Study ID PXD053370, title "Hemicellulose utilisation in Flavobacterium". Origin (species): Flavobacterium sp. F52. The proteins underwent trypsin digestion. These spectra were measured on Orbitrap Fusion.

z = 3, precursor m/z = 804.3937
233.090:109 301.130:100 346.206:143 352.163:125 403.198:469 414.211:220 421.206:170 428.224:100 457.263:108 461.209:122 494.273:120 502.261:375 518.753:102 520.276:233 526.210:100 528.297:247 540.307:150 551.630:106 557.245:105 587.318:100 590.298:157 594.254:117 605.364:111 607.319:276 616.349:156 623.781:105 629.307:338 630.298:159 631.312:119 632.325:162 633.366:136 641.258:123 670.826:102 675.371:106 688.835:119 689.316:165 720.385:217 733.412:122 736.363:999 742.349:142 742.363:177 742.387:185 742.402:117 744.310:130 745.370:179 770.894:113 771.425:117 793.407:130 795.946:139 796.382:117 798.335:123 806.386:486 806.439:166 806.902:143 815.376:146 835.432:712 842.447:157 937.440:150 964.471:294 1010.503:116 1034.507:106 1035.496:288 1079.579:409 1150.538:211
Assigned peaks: y3 +AQK at 346.206; y5 +NF at 607.319; y6 +E at 736.363; y7 +V at 835.432; y8 +E at 964.471; y9 +A at 1035.496; y10 +D at 1150.538; y11 2+ +L at 632.325; b4 at 421.206; b5 +V at 520.276; b6 +L at 633.366; b7 +S at 720.385; b10 +NAE at 1034.507; y5-NH3 at 590.298; y17-H2O 2+ at 937.440; b4-H2O at 403.198; b5-H2O at 502.261; a6 at 605.364
Proposed peptide: GLYSVLSNAENLDAEVENFAQK (99%)
PTMs: none
Formula: C105H163N27O38
Matched intensity: 43%
Bonds covered: 13 of 21
Observed mass: 2410.159 Da